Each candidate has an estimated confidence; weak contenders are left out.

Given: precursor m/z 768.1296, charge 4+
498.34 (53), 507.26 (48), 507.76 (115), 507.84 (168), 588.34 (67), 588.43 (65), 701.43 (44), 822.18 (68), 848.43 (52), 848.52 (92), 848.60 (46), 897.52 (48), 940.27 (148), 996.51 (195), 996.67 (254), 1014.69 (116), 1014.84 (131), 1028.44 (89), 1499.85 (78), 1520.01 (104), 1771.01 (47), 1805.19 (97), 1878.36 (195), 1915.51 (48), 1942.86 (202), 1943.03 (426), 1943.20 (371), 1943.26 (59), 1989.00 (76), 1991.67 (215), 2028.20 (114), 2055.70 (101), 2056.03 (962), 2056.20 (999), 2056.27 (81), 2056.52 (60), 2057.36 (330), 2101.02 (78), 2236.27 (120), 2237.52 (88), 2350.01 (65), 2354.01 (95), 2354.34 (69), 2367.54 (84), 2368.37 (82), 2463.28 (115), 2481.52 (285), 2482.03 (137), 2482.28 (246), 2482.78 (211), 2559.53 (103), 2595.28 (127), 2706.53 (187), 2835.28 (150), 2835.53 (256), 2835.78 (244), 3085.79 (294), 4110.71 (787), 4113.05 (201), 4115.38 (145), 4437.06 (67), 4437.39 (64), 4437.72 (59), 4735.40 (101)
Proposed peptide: AYEFDGKPEENYKEIEIPTN(deam)LLEQAK
Conf.: 0.85
Next best: other (prob. 0.15)
Precursor mass error: +0.9 ppm; Backbone bonds with an ion: 9 of 25; Protein match: Elongation factor G (fusA, Q6MU82); Protein positions: 183-208; Observed mass: 3068.489 Da; Order taken from the database: D5-E16, P18-N20, E23-K26
Marked peaks:
- 507.84: y9++
- 588.34: y5+
- 701.43: y6+
- 897.52: y23-NH3+++
- 940.27: y24-H2O+++ or y24-NH3+++
- 996.67: y9-H2O+
- 1014.84: y9+
- 1028.44: b17++
- 1499.85: y25++
- 1943.03: b16+
- 2056.20: b17+
- 2236.27: b19-H2O+
- 2482.03: b21+
- 2559.53: y22+
- 2595.28: b22+
- 2706.53: y23+
- 2835.53: y24+

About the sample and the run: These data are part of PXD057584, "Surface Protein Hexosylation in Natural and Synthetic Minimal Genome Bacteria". Species in the dataset: Mycoplasmoides genitalium G37 and Mycoplasma mycoides subsp. capri str. GM12. The study tests whether the surface protein hexosylation system, which uses hexoses cleaved from exogenous oligosaccharides, is conserved in minimal-genome mycoplasmas, including the synthetic minimal bacterium JCVI-Syn3A. Membrane-enriched proteins were digested and analysed by LC-MS/MS to find hexosylated peptides and sites. Conditions of this sample: strain: JCVI-Syn3A; material: membrane-enriched cell fraction; genotype: synthetic minimal genome; medium: SP4 medium with 3 mg/mL maltose; time: stationary phase; extract: trypsin/Lys-C digest, C18 cleanup. Protein cleavage by trypsin. The instrument in this experiment was LTQ Orbitrap Velos Pro. The fragment scans are low resolution (about ±0.5 m/z).